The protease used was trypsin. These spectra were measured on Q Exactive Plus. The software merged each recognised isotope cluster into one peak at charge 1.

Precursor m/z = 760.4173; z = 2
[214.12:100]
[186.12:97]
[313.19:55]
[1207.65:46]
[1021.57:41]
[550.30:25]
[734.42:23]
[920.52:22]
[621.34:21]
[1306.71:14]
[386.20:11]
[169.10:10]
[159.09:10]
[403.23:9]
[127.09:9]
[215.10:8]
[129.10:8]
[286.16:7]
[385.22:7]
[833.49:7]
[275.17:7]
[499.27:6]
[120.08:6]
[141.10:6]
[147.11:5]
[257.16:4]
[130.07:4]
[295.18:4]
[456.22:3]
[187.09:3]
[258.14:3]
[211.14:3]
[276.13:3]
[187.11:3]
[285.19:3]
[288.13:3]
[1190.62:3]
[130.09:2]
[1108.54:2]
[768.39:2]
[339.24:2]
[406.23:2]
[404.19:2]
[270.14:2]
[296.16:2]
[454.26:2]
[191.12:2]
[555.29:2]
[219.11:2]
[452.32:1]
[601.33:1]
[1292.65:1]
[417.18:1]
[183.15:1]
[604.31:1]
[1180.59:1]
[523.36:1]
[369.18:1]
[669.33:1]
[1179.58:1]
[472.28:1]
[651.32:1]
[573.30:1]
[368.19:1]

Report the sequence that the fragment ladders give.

The precursor has m/z 760.4173 and charge 2+, which gives a neutral mass of 1518.820 Da.

From the C-terminus, the y series, with water plus one proton (19.018) as its origin:
y1 147.11: +128.09 = K
y2 275.17: +128.06 = Q
y3 403.23: +128.06 = Q
y4 550.30: +147.07 = F
y5 621.34: +71.04 = A
y6 734.42: +113.08 = L/I
y7 833.49: +99.07 = V
y8 920.52: +87.03 = S
y9 1021.57: +101.05 = T
y10 1207.65: +186.08 = W
y11 1306.71: +99.06 = V
Whole peptide (MH+) minus the last y ion: 213.12 = maybe G + R, or N + V; order not shown

b ladder, read from the N-terminal end, beginning with a proton (1.007):
b2 214.12: +213.11 = maybe G + R, or N + V; order not shown
b3 313.19: +99.07 = V
b4 499.27: +186.08 = W

From these steps alone: <213.11>VWTSVLAFQQK. Leu and Ile weigh the same, so both are written L.

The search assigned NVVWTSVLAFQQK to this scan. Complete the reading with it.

213.11 Da is NV, whose residues add up to 213.111.
Its calculated mass is 1518.819 Da, and the precursor gives 1518.820.

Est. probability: 0.99
Assignments: 120.08 is F immonium, 129.10 is y1-H2O+, 130.09 is y1-NH3+, 147.11 is y1+, 159.09 is W immonium, 169.10 is internal-SV-H2O, 186.12 is a2+, 187.11 is internal-SV, 191.12 is internal-AF-CO, 214.12 is b2+, 219.11 is internal-AF, 257.16 is y2-H2O+, 258.14 is y2-NH3+, 275.17 is y2+, 276.13 is internal-FQ, 285.19 is a3+, 288.13 is internal-WT, 295.18 is b3-H2O+, 296.16 is b3-NH3+, 313.19 is b3+, 385.22 is y3-H2O+, 386.20 is y3-NH3+, 403.23 is y3+, 499.27 is b4+, 550.30 is y4+, 604.31 is y5-NH3+, 621.34 is y5+, 669.33 is b6-H2O+, 734.42 is y6+, 833.49 is y7+, 920.52 is y8+, 1021.57 is y9+, 1190.62 is y10-NH3+, 1207.65 is y10+, 1306.71 is y11+